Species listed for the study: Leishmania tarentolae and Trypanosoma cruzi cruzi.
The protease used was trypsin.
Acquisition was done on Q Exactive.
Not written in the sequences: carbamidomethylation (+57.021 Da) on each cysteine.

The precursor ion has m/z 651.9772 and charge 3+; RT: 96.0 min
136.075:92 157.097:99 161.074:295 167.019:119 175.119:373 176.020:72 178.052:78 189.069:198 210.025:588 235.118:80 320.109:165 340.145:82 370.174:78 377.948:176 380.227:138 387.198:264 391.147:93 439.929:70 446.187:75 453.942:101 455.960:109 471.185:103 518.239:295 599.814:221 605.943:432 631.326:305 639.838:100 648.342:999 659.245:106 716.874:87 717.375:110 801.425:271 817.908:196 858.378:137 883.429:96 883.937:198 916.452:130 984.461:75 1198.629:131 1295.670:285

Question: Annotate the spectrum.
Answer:
m/z 175.12: y1
m/z 387.20: y3
m/z 518.24: y4
m/z 631.33: y5
m/z 801.43: y7
m/z 916.45: y8
m/z 1198.63: y11
m/z 599.81: y11²⁺
m/z 1295.67: y12
m/z 648.34: y12²⁺
m/z 716.87: y13²⁺
m/z 817.91: y15²⁺
m/z 883.43: y16²⁺
m/z 189.07: b2
m/z 320.11: b3
m/z 391.15: b4
m/z 659.25: b6
m/z 370.17: y3-NH3
m/z 161.07: a2
m/z 235.12: internal HP
m/z 340.15: internal AMH
m/z 380.23: internal PPGK
m/z 471.19: internal MAMH
m/z 717.38: y13²⁺+i
m/z 883.94: y16²⁺+i

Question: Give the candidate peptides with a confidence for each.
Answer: GMMAMHPPGKDGLLMPDR
Posterior probability: 99%

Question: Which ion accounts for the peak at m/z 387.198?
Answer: Peak m/z 387.198 -> y3: the last 3 residues (PDR), charge 1+.

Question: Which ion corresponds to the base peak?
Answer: m/z 648.342, ion y12²⁺, the last 12 residues (PPGKDGLLMPDR), charge 2+.

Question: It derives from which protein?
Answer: Small ribosomal subunit protein uS5 C-terminal domain-containing protein (ECC02_001839, A0A7J6YEQ9, Trypanosoma cruzi), residues 312 to 329 (not unique: other genes encoding it, 2).

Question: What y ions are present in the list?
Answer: y1, y3, y4, y5, y7, y8, y11, y12, y13, y15 and y16.